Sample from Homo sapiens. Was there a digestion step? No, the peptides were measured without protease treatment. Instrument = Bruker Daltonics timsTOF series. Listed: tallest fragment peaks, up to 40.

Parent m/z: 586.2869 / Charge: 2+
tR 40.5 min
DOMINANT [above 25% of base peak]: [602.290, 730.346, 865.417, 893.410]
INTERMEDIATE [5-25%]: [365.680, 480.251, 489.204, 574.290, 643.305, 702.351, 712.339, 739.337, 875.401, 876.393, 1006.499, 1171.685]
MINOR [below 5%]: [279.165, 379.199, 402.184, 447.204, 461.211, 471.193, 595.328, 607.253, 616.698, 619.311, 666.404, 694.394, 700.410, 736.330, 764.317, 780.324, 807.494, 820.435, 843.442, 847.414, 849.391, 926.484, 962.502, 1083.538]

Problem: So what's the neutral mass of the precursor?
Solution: Neutral mass: 1170.559 Da; formula: (m/z − 1.00728) × 2.

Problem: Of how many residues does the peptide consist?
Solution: 9 residues in total.

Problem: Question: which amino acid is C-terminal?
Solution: It is phenylalanine (F).

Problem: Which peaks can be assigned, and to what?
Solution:
279.17	y2
365.68	b6++
447.20	b7++
461.21	a4
471.19	b4-H2O
480.25	int(THIQ)
489.20	b4
574.29	a5
602.29	b5
702.35	a6
712.34	b6-H2O
730.35	b6
820.44	y6
865.42	a7
875.40	b7-H2O
876.39	b7-NH3
893.41	b7
1006.50	b8

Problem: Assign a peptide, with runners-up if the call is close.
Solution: SYTHIQYLF (high, 99%)